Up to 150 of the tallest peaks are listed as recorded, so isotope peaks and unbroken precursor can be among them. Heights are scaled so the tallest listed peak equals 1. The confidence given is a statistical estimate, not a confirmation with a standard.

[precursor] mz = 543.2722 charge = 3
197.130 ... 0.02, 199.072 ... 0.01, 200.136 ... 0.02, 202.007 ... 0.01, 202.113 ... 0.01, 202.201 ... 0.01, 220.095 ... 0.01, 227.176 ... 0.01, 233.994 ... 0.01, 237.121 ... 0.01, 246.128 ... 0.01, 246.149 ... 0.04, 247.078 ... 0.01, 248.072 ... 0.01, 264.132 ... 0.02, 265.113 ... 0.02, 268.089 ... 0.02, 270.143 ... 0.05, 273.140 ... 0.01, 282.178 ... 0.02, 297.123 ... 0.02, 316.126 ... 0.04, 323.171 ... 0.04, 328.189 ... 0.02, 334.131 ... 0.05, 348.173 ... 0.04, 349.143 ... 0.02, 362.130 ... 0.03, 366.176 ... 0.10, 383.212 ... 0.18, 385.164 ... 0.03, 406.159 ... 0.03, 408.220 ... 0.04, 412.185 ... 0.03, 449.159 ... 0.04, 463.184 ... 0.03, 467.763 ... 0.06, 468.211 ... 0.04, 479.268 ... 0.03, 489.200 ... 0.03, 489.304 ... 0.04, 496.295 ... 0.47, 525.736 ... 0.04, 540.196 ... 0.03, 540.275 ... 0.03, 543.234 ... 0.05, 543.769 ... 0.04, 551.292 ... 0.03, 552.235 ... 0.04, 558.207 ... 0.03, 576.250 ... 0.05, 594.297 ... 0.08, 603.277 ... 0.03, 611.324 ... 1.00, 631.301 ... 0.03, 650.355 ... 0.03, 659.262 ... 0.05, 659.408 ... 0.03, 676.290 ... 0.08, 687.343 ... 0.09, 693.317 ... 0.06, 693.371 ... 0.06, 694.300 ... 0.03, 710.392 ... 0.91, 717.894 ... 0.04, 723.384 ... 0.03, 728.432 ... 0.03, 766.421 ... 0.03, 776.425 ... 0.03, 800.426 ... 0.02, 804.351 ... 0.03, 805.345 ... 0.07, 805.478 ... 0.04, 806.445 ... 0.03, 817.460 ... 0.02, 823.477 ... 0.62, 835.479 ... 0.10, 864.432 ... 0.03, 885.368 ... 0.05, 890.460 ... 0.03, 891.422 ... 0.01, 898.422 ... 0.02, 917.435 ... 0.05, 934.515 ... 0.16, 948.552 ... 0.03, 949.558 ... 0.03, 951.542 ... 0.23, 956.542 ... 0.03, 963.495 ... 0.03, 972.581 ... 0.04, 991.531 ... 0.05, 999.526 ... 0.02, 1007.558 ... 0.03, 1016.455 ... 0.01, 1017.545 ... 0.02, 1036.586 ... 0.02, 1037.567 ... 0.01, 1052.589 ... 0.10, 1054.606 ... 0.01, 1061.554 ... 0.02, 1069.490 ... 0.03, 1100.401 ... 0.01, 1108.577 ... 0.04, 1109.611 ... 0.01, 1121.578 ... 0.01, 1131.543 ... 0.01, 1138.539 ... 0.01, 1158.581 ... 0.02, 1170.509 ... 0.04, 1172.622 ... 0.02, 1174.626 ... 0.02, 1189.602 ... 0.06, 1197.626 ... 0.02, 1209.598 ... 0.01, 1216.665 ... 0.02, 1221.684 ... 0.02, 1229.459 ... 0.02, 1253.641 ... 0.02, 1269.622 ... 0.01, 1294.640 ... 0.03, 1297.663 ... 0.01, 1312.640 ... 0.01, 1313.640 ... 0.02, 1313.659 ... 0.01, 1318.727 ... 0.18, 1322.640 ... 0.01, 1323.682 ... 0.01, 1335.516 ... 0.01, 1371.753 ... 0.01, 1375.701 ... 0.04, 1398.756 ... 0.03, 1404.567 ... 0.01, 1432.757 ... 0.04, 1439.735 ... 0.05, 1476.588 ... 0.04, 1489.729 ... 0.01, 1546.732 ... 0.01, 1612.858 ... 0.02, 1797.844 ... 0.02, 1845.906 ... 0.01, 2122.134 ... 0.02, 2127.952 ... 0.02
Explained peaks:
- y3 +HAR, 383.21
- y4 +L, 496.30
- y5 +D, 611.32
- y6 +V, 710.39
- y7 +L, 823.48
- y8 +Q(-nh3), 934.52
- y8(2+), 467.76
- y11 +NYT, 1312.64
- b6, 694.30
- b7 +Q(-nh3), 805.35
- y4-NH3, 479.27
- y5-NH3, 594.30
- y6-NH3, 693.37
- y7-H2O, 805.48
- y7-NH3, 806.45
- y9-H2O, 1017.55
- y11-H2O, 1294.64
- b2-H2O, 199.07
- b4-H2O, 412.19
- b6-H2O, 676.29
- DLH internal, 366.18
Best candidate: TDVNYTQ(-nh3)LVDLHAR (confidence 0.25) / TDVN(-nh3)YTQLVDLHAR (confidence 0.15)

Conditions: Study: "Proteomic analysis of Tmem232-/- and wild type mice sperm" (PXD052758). The sample was sourced from Mus musculus. Experimental condition: material: sperm from caudal epididymis; time: 8 weeks old; multiplexed genotypes: Tmem232 knockout and wild type. The proteins were cleaved with trypsin. MS used: timsTOF Pro. Where isotope peaks gave a fragment's charge, it was converted to its singly charged m/z.